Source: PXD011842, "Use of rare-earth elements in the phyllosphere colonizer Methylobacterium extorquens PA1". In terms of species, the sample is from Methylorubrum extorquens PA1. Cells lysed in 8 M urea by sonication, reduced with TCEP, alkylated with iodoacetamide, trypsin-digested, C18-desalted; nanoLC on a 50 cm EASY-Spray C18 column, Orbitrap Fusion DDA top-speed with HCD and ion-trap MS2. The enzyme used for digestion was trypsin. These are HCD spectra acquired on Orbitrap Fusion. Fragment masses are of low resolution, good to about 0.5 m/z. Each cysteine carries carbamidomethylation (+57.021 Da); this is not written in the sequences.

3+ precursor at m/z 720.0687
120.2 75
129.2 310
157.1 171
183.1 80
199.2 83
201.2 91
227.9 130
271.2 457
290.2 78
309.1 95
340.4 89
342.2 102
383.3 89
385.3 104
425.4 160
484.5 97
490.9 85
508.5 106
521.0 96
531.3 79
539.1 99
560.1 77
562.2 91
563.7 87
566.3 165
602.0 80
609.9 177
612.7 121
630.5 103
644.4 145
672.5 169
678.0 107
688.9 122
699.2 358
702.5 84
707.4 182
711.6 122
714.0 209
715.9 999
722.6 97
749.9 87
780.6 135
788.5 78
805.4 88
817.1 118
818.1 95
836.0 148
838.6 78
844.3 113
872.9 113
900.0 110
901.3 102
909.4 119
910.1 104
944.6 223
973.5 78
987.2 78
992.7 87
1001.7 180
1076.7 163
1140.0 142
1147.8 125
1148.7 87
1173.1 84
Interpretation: [Carbamyl]-LNAEQALEVAFLTAELVKR - probable
Mods: carbamylation on the N-terminus
Calculated mass: 2157.1794 Da
Precursor mass error: +2.3 ppm
Matched intensity: 33%
Order taken from the database: A6-V9, F11-T13, E15-R19
Peak annotations: 120.2 immonium F, 129.2 a1, 157.1 b1, 271.2 b2, 342.2 b3, 385.3 y3-NH3, 521.0 y14+++, 539.1 y9++, 563.7 y15+++, 644.4 y5, 722.6 b13++, 780.6 y14++, 900.0 y16-H2O++, 909.4 y16++, 944.6 y17++, 992.7 b18++ or y18-H2O++, 1001.7 y18++, 1076.7 y9, 1147.8 y10, 1148.7 y10 isotope